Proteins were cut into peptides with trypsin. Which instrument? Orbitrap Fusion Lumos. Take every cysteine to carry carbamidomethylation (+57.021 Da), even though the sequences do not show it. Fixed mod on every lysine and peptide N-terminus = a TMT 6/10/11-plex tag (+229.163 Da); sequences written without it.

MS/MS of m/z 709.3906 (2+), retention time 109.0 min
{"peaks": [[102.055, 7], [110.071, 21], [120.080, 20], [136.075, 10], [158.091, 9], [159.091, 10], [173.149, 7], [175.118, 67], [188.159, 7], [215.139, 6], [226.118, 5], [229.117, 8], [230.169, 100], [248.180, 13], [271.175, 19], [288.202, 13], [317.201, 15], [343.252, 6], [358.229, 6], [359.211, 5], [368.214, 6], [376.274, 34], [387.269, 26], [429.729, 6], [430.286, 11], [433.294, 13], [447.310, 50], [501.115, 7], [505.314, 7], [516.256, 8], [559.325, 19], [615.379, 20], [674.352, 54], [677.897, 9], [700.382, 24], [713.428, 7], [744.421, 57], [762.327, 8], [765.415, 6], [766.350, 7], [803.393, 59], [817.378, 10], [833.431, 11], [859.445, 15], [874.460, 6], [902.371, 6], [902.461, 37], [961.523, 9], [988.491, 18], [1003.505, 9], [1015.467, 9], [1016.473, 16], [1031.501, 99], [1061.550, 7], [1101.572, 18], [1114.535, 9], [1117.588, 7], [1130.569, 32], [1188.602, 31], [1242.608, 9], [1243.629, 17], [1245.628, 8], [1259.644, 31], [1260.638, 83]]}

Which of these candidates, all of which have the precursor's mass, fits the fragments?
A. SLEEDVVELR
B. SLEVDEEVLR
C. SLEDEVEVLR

C fits best. For the b and y ions, the match counts are 12 for A, 12 for B and 16 for C.

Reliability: 0.99
Matched peaks:
| m/z | ion |
|---|---|
| 230.169 | tag ion |
| 1031.501 | b7+ |
| 175.118 | y1+ |
| 803.393 | b5+ |
| 744.421 | y6+ |
| 674.352 | b4+ |
| 902.461 | b6+ |
| 1130.569 | b8+ |
| 387.269 | y3+ |
| 700.382 | precursor-H2O++ |
| 615.379 | y5+ |
| 559.325 | b3+ |
| 271.175 | y2-NH3+ |
| 988.491 | y8+ |
| 1101.572 | y9+ |
| 859.445 | y7+ |
| 317.201 | b1+ |
| 288.202 | y2+ |
| 430.286 | b2+ |
| 158.091 | y1-NH3+ |
| 1003.505 | a7+ |
| 229.117 | int(EV) |
| 102.055 | immonium E |